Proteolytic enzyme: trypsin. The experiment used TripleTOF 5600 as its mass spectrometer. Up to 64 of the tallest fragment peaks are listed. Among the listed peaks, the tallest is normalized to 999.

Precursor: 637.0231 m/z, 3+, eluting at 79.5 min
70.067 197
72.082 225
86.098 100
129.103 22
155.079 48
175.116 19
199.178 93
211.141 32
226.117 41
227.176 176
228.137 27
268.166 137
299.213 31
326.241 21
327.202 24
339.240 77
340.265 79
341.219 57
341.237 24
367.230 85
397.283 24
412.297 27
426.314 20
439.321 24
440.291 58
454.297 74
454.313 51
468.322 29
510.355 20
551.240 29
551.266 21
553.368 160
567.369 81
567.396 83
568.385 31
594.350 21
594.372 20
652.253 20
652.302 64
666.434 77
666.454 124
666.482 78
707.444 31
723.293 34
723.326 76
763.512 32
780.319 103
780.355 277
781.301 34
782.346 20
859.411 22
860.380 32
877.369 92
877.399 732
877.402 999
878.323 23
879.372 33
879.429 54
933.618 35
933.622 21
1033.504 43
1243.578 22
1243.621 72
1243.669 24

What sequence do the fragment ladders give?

The neutral mass of the precursor (m/z 637.0231, 3+) is 1908.047 Da.

Stepping through the y ions from the C-terminus, beginning from water plus a proton (19.018):
y1 175.116: +156.098 = R
y 551.240: +376.124 = a stretch of undetermined residues
y 652.302: +101.062 = T
y 723.326: +71.024 = A
y 780.355: +57.029 = G
y 877.402: +97.047 = P
y 1033.504: +156.102 = a gap consistent with R, or G + V
Final y -> MH+: 875.55 = a stretch of undetermined residues

b ions read from the N-terminal end; the starting point is a proton (1.007):
b2 227.176: +226.169 = a gap consistent with L/I + L/I
b3 340.265: +113.089 = L/I
b4 439.321: +99.056 = V
b5 510.355: +71.034 = A
b6 567.396: +57.041 = G
b7 666.454: +99.058 = V
b8 763.512: +97.058 = P
b10 933.618: +170.106 = a gap consistent with A + V, or G + L/I

The complement of y 1033.504 lies 113.05 from b 763.512: L/I
The complement of y 1033.504 lies 57.06 from b 933.618: G
The complement of y 877.402 lies 99.04 from b 933.618: V

These singly charged ions give only part of the sequence: [gap 226.169]LVAGVPLGVPGAT[gap 376.124]R. I and L are not distinguished.

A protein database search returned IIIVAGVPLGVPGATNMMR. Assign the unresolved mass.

226.169: II, 226.168 by calculation
376.124: NMM, 376.124 by calculation
Whole peptide: calculated 1908.069 Da, measured 1908.047.

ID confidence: very strong, 99%
Peak annotations: Imm-P 70.067, Imm-V 72.082, Imm-L/I 86.098, int PG 155.079, y1 175.116, a2 199.178, int PL 211.141, int PGA 226.117, b2 227.176, int VAG 228.137, int PLG 268.166, int IIV 326.241, int VAGV 327.202, b3 340.265, int IVAG 341.219, int GVPL 367.230, int IIVA 397.283, b4 439.321, b5 510.355, y4 551.240, b6 567.396, y5 652.302, b7 666.454, y6 723.326, b8 763.512, y7 780.355, y8-H2O 859.411, y8-NH3 860.380, y8 877.402, b10 933.618, y10 1033.504, y12 1243.621